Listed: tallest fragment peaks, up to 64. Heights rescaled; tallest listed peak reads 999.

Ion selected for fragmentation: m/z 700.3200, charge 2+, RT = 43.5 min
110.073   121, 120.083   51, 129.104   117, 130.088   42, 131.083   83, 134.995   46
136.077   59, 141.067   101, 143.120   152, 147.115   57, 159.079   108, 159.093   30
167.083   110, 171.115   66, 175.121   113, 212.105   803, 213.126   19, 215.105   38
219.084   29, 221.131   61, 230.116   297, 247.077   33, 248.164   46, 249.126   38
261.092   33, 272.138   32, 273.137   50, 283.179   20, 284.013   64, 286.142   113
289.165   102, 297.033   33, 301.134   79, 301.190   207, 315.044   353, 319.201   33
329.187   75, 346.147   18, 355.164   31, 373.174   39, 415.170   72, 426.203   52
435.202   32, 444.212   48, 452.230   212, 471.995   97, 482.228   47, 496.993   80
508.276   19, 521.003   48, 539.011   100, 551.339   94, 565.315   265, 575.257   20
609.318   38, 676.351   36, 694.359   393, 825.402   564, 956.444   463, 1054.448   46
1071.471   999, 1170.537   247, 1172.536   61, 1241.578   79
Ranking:
#1 ASAVDMMELYNR (confidence 90%)
Modifications: none
Elemental formula: C58H94N16O20S2
Calculated monoisotopic mass: 1398.6272 Da
Precursor mass error: -1.2 ppm
Bond coverage: 10 of 11
From protein: Leucine carboxyl methyltransferase 1 (LCMT1, Q9UIC8)
Peak labels: y1+ (175.12) | y2+ (289.17) | y3+ (452.23) | y4+ (565.32) | y5+ (694.36) | y6+ (825.40) | y7+ (956.44) | y8+ (1071.47) | y9+ (1170.54) | y10+ (1241.58) | b2+ (159.08) | b3+ (230.12) | b4+ (329.19) | b5+ (444.21) | b6+ (575.26) | y2-NH3+ (272.14) | y3-NH3+ (435.20) | y5-H2O+ (676.35) | y8-NH3+ (1054.45) | b2-H2O+ (141.07) | b3-H2O+ (212.11) | b5-H2O+ (426.20) | a2+ (131.08) | a4+ (301.19) | int AV-CO (143.12) | int AV (171.12) | int VD (215.11) | int DM-CO (219.08) | int DM (247.08) | int ME (261.09) | int AVD (286.14) | int VDM (346.15) | int SAVD (373.17) | immonium Y (136.08)

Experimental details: The sample was prepared from Homo sapiens. Fragmentation by HCD.